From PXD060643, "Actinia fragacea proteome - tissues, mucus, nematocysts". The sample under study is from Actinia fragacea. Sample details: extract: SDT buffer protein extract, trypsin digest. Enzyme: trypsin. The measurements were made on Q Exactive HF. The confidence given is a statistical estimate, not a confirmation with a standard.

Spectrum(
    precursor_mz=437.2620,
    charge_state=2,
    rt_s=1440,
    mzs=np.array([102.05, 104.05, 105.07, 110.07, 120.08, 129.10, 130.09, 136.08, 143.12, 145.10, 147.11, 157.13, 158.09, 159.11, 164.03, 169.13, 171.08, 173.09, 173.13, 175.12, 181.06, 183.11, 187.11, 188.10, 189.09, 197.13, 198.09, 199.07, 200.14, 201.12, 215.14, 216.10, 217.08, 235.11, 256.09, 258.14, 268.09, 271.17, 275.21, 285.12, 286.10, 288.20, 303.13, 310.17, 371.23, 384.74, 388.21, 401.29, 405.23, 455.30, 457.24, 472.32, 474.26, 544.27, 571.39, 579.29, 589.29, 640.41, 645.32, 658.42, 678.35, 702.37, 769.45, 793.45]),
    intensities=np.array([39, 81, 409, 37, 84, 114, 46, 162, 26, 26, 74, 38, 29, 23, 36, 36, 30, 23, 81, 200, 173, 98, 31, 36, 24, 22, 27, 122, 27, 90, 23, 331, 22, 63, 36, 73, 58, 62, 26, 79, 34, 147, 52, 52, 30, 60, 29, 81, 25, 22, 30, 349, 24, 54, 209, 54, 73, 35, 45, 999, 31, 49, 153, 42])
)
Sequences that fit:
  SQSVAILR (prob. 99%)
Elemental formula: C37H68N12O12
Theoretical neutral mass: 872.5080 Da
Precursor error: +1.7 ppm
Matched intensity: 56%
Bond coverage: 6 of 7
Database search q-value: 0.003
Source protein: Hematopoietic prostaglandin D synthase-like isoform X1 (LOC116306881, A0A6P8J0A8)
Position in protein: 65-72
Precursor neutral mass: 872.509 Da
Order not fixed by the main ion series: S1-Q2
Assigned peaks: 175.12 is y1 | 288.20 is y2 | 401.29 is y3 | 472.32 is y4 | 571.39 is y5 | 658.42 is y6 | 216.10 is b2 | 303.13 is b3 | 158.09 is y1-17 | 271.17 is y2-17 | 455.30 is y4-17 | 640.41 is y6-18 | 769.45 is y7-17 | 384.74 is y7-18^2 | 198.09 is b2-18 | 199.07 is b2-17 | 285.12 is b3-18 | 286.10 is b3-17 | 188.10 is a2 | 159.11 is int SV-28 | 187.11 is int SV | 258.14 is int SVA | 371.23 is int SVAI